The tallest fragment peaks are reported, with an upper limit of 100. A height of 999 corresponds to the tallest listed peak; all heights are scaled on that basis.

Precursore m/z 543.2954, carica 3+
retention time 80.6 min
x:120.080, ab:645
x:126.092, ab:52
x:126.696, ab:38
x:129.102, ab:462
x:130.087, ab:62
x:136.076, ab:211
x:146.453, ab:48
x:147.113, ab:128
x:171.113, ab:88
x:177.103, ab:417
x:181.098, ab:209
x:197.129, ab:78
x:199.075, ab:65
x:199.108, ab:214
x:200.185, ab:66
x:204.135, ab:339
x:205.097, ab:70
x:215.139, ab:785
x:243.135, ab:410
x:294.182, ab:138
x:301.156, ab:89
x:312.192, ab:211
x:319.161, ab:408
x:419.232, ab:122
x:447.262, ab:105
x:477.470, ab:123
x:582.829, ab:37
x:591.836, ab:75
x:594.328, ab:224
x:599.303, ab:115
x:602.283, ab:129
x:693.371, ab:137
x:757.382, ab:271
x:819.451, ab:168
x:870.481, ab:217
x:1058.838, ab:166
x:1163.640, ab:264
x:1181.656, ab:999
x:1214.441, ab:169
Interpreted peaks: y1 +K at 147.11, y2 +G at 204.14, y3 +N(+0.98) at 319.16, y4 +K at 447.26, y5 +F at 594.33, y6 +Y at 757.38, y7 +L at 870.48, y10 +PTL at 1181.66, y12^2+ +GF at 693.37, b2 +IE at 243.14, y1-H2O at 129.10, y1-NH3 at 130.09, y10-H2O at 1163.64, y10-NH3^2+ at 582.83, a2 at 215.14, int(PT-CO) at 171.11, int(GF-CO) at 177.10, int(PT-H2O) at 181.10, int(PT) at 199.11, int(GF) at 205.10, int(PTL-H2O) at 294.18, int(PTL) at 312.19, imm F at 120.08, imm Y at 136.08
Putative IDs:
1. IEGFPTLLYFKN(+0.98)GK (prob. 99%)
PTMs: deamidation on N12; Calculated monoisotopic mass: 1626.8657 Da; Error: -0.8 ppm; Bonds covered: 9 of 13; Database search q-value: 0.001; Protein: Thioredoxin-related protein, putative (PF3D7_1352500, Q8IDH5); Position in protein: 97-110

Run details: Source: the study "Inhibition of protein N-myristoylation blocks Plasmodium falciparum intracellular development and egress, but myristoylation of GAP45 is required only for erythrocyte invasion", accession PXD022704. The sample comes from Plasmodium falciparum 3D7. Saponin-lysed parasites; YnMyr-labelled proteins clicked to AzTB biotin, neutravidin-enriched, reduced, alkylated, on-bead trypsin digested, StageTip desalted; nanoLC C18 50 cm, Q Exactive DDA HCD, label-free quantification. Sample details: strain: 3D7; material: schizont-stage parasites (saponin-lysed infected erythrocytes); treatment: vehicle (DMSO); time: 11 hours labelling, 34 to 45 hours post-invasion; medium: RPMI 1640 with Albumax II; extract: YnMyr-labelled proteins, neutravidin enriched. Protease for the digest: trypsin. Acquired on Q Exactive.